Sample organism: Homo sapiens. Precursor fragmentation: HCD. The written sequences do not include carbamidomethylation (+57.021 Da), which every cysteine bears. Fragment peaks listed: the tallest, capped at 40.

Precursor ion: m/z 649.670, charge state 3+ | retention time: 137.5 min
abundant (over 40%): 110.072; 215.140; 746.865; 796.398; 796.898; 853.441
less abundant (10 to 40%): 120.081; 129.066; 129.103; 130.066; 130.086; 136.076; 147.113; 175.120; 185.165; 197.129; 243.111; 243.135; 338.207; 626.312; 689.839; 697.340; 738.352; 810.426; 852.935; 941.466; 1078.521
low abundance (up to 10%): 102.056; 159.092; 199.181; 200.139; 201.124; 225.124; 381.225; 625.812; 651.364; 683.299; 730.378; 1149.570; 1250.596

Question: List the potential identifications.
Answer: EILVNQTAHMLACYRK
Certainty: 0.99
Other candidates: -

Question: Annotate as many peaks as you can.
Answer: 215.140 is a2+ | 110.072 is imm(H) | 746.865 is y12++ | 796.898 is y13++ isotope | 853.441 is y14++ isotope | 796.398 is y13++ | 243.135 is b2+ | 129.103 is y1-H2O+ | 136.076 is imm(Y) | 852.935 is y14++ | 147.113 is y1+ | 338.207 is b3-H2O+ | 1078.521 is y8+ | 697.340 is y5+ | 941.466 is y7+ | 738.352 is y12-NH3++ | 810.426 is y6+ | 689.839 is y11++ | 626.312 is y4+ | 130.086 is y1-NH3+ | 243.111 is NQ internal | 1149.570 is y9+ | 625.812 is y10++ | 1250.596 is y10+ | 102.056 is a1+ | 225.124 is b2-H2O+

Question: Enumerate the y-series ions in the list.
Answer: y1, y4, y5, y6, y7, y8, y9, y10, y11, y12, y13 and y14.